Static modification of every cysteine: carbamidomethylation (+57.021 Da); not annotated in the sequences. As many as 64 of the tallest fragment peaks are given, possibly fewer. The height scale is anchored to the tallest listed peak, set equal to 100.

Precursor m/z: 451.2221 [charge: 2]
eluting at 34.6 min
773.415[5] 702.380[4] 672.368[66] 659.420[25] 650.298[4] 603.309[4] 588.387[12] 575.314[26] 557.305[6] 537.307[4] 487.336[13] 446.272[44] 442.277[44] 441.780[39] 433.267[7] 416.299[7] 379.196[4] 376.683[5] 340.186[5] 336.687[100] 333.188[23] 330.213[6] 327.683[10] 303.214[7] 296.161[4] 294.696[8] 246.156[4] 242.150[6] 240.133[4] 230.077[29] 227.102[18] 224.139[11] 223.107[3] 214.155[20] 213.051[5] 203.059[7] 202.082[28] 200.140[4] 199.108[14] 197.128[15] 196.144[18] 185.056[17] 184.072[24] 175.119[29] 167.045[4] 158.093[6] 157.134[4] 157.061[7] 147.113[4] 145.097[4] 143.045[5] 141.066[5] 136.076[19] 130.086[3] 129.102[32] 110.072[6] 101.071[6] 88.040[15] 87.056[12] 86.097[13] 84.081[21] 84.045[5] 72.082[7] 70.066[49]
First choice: NDPELSAR
P(correct): 0.99
Modifications: none
Elemental formula: C36H60N12O15
Theoretical neutral mass: 900.4301 Da
Protein: Pyochelin synthetase PchE (pchE, G3XCV2)
Protein positions: 905-912
Taxon: Pseudomonas aeruginosa
Neutral mass: 900.430 Da
Identified fragments: 70.066 [P immonium]; 84.045 [E-H2O immonium]; 86.097 [L/I immonium]; 87.056 [a1]; 88.040 [D immonium]; 158.093 [y1-NH3]; 175.119 [y1]; 199.108 [internal PE-CO]; 202.082 [a2]; 213.051 [b2-NH3]; 227.102 [internal PE]; 230.077 [b2]; 246.156 [y2]; 327.683 [y6-H2O^2]; 333.188 [y3]; 336.687 [y6^2]; 340.186 [internal PEL]; 446.272 [y4]; 557.305 [y5-H2O]; 575.314 [y5]; 672.368 [y6]
Probable second peptide in the scan: QLATAIKR, 2+, precursor 450.78. Ions: 242.150 [b2]; 303.214 [y2]; 416.299 [y3]; 487.336 [y4]; 588.387 [y5]; 659.420 [y6]

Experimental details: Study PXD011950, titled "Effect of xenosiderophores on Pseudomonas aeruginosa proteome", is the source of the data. The sample under study is from Pseudomonas aeruginosa PAO1. Experimental condition: strain: PAO1; material: cell lysate; medium: iron-starvation medium. Enzyme used for proteolysis: trypsin. Analysis was carried out on Q Exactive.